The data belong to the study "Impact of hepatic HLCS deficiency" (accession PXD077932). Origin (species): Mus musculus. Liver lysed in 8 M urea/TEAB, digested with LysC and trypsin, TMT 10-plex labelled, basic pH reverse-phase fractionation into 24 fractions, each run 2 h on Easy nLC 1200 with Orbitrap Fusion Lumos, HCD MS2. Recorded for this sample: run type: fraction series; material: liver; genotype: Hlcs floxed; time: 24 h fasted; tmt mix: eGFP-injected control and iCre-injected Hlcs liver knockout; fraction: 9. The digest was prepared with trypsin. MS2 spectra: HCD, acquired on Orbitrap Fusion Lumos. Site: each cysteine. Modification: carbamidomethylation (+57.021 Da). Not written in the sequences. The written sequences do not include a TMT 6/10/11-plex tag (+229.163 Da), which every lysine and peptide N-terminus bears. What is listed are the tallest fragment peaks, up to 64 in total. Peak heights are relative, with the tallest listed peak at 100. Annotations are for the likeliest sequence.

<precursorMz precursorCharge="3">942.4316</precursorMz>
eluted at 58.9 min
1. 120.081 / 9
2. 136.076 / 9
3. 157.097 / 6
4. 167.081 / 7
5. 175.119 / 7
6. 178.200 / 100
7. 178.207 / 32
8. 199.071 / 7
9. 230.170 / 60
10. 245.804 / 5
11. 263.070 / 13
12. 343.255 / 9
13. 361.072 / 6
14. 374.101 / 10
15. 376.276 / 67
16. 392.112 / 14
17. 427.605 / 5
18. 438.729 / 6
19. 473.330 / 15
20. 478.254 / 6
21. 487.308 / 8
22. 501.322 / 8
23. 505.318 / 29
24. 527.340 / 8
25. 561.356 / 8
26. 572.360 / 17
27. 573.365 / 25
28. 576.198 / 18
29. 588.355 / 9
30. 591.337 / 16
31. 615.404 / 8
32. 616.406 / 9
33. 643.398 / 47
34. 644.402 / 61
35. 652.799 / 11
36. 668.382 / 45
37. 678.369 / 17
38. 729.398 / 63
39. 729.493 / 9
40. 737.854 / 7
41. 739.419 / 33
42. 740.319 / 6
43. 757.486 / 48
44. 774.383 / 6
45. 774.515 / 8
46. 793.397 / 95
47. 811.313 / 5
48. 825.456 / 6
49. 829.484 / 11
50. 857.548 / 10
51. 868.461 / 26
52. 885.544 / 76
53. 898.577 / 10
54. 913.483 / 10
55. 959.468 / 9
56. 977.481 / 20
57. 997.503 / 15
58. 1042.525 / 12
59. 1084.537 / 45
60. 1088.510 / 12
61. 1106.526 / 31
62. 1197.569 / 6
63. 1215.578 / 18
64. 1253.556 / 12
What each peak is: 376.28 = y1 +K; 505.32 = y2 +E; 668.38 = y3 +Y; 739.42 = y4 +A; 868.46 = y5 +E; 997.50 = y6 +E; 1084.54 = y7 +S; 1215.58 = y8 +M; 478.25 = b2 +M(+15.99)T; 591.34 = b3 +L; 678.37 = b4 +S; 793.40 = b5 +D; 977.48 = b7 +PS; 1106.53 = b8 +E; 1253.56 = b9 +M(+15.99); 487.31 = y2-H2O; 1197.57 = y8-H2O; 527.34 = b3-CH4SO; 729.40 = b5-CH4SO; 913.48 = b7-CH4SO; 959.47 = b7-H2O; 1042.53 = b8-CH4SO; 1088.51 = b8-H2O; 374.10 = internal EM(+15.99)D-H2O; 392.11 = internal EM(+15.99)D; 576.20 = internal PSEM(+15.99)D; 136.08 = Y immonium; 230.17 = cleaved tag
Best hit: M(+15.99)TLSDPSEM(+15.99)DELMSEEAYEK
Certainty: secure, 99%
Modified residues: oxidation on M1 and oxidation on M9; Molecular formula: C112[13C]8H191N23[15N]2O46S3; Theoretical neutral mass: 2824.2746 Da; Error: -0.6 ppm; Explained intensity: 53%; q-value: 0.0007; Stretches of unproven order: M1-T2, P6-S7, D10-L12